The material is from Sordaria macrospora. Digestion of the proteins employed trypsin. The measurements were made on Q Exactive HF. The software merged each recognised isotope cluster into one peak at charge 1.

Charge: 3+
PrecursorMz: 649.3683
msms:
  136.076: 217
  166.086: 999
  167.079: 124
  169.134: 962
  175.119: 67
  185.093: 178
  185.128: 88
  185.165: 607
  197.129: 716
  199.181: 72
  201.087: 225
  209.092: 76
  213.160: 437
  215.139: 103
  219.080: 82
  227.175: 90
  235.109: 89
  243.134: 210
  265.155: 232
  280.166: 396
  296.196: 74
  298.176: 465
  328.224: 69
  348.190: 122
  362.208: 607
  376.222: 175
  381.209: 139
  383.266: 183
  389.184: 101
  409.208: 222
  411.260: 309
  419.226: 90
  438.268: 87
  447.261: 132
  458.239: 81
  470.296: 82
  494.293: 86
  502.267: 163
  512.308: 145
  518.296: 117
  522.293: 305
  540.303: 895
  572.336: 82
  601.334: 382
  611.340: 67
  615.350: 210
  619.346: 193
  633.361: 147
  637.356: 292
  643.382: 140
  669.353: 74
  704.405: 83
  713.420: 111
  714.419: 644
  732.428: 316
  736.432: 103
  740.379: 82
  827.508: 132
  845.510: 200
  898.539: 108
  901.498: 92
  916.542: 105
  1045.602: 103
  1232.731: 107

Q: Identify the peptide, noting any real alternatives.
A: VLYAATLLAEPSLLEPVF (confidence 99%)

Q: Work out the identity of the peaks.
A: y1 (166.086), int(PV-CO) (169.134), int(PSLLE) (540.303), int(PV) (197.129), b7-H2O (714.419), a2 (185.165), y3 (362.208), int(PSL) (298.176), b2 (213.160), int(PSL-H2O) (280.166), b6-H2O (601.334), b7 (732.428), int(PSLL) (411.260), int(PSLLEP) (637.356), y2 (265.155), int(AE) (201.087), imm Y (136.076), int(LE) (243.134), b8 (845.510), b6 (619.346), int(PS) (185.093), b3 (376.222), b8-H2O (827.508), b4 (447.261), int(LYA) (348.190), b5 (518.296), b9-H2O (898.539), b9 (916.542), int(TL) (215.139), b10 (1045.602), y8 (901.498), int(LL) (227.175), int(LYAA) (419.226), int(YA) (235.109), int(LA) (185.128), int(LL-CO) (199.181), int(TLL) (328.224)